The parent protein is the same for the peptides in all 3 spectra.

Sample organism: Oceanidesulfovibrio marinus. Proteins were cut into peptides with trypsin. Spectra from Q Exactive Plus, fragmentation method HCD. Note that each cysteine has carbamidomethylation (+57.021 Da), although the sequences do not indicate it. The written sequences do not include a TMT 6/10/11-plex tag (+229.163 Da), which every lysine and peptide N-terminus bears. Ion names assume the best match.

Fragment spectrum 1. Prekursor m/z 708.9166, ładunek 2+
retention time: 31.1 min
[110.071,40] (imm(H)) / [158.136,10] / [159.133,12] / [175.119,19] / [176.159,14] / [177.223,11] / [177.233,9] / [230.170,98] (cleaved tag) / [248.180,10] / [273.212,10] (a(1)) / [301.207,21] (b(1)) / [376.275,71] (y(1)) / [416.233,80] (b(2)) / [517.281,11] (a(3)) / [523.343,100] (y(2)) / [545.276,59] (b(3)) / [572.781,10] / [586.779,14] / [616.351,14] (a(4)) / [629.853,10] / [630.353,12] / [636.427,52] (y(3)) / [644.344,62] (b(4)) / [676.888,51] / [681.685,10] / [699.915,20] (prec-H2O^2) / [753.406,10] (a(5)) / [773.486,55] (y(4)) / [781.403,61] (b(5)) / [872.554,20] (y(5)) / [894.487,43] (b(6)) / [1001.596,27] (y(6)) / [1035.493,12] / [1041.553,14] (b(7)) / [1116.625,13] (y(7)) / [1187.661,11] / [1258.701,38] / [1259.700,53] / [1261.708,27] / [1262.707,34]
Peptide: AN[Deamidated]EVHIFK (confidence 99%)

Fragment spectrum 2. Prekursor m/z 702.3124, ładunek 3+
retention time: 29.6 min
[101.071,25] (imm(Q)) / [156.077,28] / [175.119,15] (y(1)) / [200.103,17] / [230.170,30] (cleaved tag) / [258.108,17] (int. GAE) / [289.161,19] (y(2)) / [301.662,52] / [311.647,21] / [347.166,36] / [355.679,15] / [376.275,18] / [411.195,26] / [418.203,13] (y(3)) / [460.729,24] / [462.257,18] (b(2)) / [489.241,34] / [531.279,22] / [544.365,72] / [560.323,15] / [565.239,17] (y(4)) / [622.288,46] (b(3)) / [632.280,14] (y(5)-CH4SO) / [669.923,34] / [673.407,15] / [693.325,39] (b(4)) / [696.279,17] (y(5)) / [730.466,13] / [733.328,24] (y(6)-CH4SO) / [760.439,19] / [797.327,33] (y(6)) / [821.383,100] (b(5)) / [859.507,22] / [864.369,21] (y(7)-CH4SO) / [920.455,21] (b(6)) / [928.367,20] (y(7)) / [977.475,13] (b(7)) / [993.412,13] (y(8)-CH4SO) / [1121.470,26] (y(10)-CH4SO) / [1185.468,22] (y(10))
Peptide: TMCAQVGAEMTMM[Oxidation]ENR (confidence 95%)

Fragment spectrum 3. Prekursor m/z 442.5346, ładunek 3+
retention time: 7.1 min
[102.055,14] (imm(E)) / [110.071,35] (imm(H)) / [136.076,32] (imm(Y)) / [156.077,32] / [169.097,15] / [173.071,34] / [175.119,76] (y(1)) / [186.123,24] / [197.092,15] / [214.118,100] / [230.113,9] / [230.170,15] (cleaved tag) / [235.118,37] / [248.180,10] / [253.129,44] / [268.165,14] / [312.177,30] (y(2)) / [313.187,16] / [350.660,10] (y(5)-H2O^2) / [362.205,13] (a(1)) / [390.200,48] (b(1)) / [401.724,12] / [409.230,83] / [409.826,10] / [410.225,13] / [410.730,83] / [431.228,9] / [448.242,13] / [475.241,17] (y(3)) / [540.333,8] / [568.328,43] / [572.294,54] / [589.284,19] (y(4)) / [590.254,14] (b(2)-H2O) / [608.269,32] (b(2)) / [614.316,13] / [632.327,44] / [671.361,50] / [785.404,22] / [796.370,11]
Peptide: CW[Dioxidation]ENYHR (confidence 90%)

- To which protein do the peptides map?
  Adenylyl-sulfate reductase subunit alpha (DQK91_00230, A0A6P1ZPA3).

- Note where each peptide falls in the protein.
  ANEVHIFK (216-223), TMCAQVGAEMTMMENR (262-277), CWENYHR (594-600).

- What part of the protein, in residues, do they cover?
  31 of 664 residues covered (5%).